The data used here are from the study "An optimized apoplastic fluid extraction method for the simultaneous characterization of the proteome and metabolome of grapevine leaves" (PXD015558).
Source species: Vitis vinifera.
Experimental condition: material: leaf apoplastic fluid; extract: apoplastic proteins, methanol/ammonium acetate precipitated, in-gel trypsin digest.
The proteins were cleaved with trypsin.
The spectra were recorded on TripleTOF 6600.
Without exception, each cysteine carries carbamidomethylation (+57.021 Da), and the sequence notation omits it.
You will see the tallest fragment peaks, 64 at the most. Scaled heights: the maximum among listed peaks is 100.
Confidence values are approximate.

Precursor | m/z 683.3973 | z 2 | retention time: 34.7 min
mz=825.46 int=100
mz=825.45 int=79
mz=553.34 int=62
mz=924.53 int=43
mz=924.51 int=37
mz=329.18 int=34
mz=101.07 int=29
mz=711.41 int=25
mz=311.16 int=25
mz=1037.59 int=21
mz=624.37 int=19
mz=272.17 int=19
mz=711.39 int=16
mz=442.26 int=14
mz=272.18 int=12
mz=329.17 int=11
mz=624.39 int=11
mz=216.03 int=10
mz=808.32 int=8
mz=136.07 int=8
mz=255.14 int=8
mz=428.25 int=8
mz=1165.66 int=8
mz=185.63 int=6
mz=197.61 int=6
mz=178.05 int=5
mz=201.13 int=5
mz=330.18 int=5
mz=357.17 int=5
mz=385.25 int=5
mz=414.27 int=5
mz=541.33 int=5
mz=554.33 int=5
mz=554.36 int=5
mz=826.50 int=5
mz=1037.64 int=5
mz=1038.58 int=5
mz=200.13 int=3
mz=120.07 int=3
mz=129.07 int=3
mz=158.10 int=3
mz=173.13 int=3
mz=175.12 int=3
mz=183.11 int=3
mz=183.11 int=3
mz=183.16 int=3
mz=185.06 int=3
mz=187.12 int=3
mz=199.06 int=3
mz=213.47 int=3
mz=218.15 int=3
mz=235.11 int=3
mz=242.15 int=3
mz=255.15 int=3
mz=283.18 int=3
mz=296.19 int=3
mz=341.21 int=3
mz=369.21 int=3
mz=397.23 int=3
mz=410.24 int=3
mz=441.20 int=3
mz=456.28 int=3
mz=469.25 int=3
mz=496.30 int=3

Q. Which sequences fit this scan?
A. ISQLVNSAPAIPR
Probability: 99%

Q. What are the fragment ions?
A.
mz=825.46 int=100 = y(8)
mz=825.45 int=79 = n/a
mz=553.34 int=62 = y(5)
mz=924.53 int=43 = y(9)
mz=924.51 int=37 = n/a
mz=329.18 int=34 = b(3)
mz=101.07 int=29 = imm. Q
mz=711.41 int=25 = y(7)
mz=311.16 int=25 = b(3)-H2O
mz=1037.59 int=21 = y(10)
mz=624.37 int=19 = n/a
mz=272.17 int=19 = y(2)
mz=711.39 int=16 = n/a
mz=442.26 int=14 = b(4)
mz=272.18 int=12 = n/a
mz=329.17 int=11 = n/a
mz=624.39 int=11 = y(6)
mz=216.03 int=10 = n/a
mz=808.32 int=8 = n/a
mz=136.07 int=8 = n/a
mz=255.14 int=8 = n/a
mz=428.25 int=8 = internal SQLV
mz=1165.66 int=8 = y(11)
mz=185.63 int=6 = n/a
mz=197.61 int=6 = n/a
mz=178.05 int=5 = n/a
mz=201.13 int=5 = b(2)
mz=330.18 int=5 = n/a
mz=357.17 int=5 = n/a
mz=385.25 int=5 = y(3)
mz=414.27 int=5 = a(4)
mz=541.33 int=5 = b(5)
mz=554.33 int=5 = n/a
mz=554.36 int=5 = n/a
mz=826.50 int=5 = n/a
mz=1037.64 int=5 = n/a
mz=1038.58 int=5 = y(10) M+1
mz=200.13 int=3 = n/a
mz=120.07 int=3 = n/a
mz=129.07 int=3 = n/a
mz=158.10 int=3 = n/a
mz=173.13 int=3 = a(2)
mz=175.12 int=3 = y(1)
mz=183.11 int=3 = n/a
mz=183.11 int=3 = b(2)-H2O
mz=183.16 int=3 = n/a
mz=185.06 int=3 = n/a
mz=187.12 int=3 = n/a
mz=199.06 int=3 = n/a
mz=213.47 int=3 = n/a
mz=218.15 int=3 = n/a
mz=235.11 int=3 = n/a
mz=242.15 int=3 = internal QL
mz=255.15 int=3 = y(2)-NH3
mz=283.18 int=3 = n/a
mz=296.19 int=3 = n/a
mz=341.21 int=3 = internal QLV
mz=369.21 int=3 = n/a
mz=397.23 int=3 = n/a
mz=410.24 int=3 = n/a
mz=441.20 int=3 = n/a
mz=456.28 int=3 = y(4)
mz=469.25 int=3 = n/a
mz=496.30 int=3 = n/a

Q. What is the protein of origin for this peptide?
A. Putative beta-D-xylosidase 7 (BXL7_2, A0A438F8J6), residues 67 to 79 (shared; other genes: 2).

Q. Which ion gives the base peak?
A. For m/z 825.46, the assignment is y(8): the last 8 residues (NSAPAIPR), charge 1+.